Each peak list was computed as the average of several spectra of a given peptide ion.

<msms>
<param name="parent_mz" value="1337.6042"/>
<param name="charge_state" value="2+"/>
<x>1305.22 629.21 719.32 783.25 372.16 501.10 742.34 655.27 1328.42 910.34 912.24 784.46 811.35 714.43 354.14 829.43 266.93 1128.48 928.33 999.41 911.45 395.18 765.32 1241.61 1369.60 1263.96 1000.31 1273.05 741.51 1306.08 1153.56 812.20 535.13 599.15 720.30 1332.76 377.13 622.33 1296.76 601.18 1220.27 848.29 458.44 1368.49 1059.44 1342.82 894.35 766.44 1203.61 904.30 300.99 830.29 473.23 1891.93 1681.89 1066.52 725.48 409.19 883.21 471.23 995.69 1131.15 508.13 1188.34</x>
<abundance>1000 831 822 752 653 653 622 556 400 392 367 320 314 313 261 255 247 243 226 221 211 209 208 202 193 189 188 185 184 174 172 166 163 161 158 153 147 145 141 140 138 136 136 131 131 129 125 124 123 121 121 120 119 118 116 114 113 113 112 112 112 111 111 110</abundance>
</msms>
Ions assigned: b5 at 629.21; y7 at 783.25; b3 at 372.16; b4 at 501.10; b6 at 742.34; p-H2O++ at 1328.42; b8-H2O at 910.34; y8 at 912.24; b7-H2O at 811.35; b3-H2O at 354.14; b7 or y15-H2O++ at 829.43; b10 at 1128.48; b8 at 928.33; b9 at 999.41; b11 at 1241.61; y5 at 599.15; a5 at 601.18; y9 at 1059.44; y8-H2O at 894.35; a4 at 473.23; b17 at 1891.93
Proposed sequence: AYHEQLSVAEITN[+0.9840]SAFEPSSM[+15.9949]M[+15.9949]AK
Estimated confidence: 99%
Monoisotopic mass: 2673.1938 Da; Intensity explained: 45%; Cleavages seen: 12 of 23; Residues whose order the peaks leave open: A1-H3, S7-V8, T12-A15, P18-S19, S20-K24

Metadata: organism=Zea mays. Precursor fragmentation: HCD. The fragment scans are low resolution (about ±0.5 m/z).